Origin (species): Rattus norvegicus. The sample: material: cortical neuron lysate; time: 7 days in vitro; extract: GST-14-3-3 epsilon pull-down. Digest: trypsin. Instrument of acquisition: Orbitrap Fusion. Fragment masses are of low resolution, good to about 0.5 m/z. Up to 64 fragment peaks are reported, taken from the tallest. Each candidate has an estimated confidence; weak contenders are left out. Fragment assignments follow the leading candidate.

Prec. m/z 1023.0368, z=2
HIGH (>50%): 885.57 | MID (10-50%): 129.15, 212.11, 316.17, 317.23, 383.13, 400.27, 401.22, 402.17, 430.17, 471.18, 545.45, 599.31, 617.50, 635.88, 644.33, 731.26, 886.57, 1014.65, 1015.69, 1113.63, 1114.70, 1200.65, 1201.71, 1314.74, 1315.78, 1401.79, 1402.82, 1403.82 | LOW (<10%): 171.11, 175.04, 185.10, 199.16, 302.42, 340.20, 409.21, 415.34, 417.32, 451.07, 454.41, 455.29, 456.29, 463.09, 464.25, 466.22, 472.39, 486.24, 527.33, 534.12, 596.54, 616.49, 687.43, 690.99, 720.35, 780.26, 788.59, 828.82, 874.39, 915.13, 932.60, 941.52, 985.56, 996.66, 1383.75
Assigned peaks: 175.04 y1 +R | 400.27 y4 +PGA | 471.18 y5 +A | 788.59 y8 +GFL | 885.57 y9 +P | 1113.63 y11 +VE | 1200.65 y12 +S | 1314.74 y13 +N | 1401.79 y14 +S | 317.23 b3 +KTS | 430.17 b4 +L | 545.45 b5 +D | 644.33 b6 +V | 932.60 b9 +SNS | 454.41 y5-NH3 | 996.66 y10-H2O | 1383.75 y14-H2O | 212.11 b2-H2O | 527.33 b5-H2O | 616.49 a6 | 401.22 y4 iso1 | 886.57 y9 iso1 | 1114.70 y11 iso1 | 1201.71 y12 iso1 | 1402.82 y14 iso1
Plausible peptides:
* KTSLDVSNSVEPGFLAPGAR (99%)
Modifications: none
Precursor error: +0.1 ppm
Intensity explained: 53%
Bond coverage: 12 of 19
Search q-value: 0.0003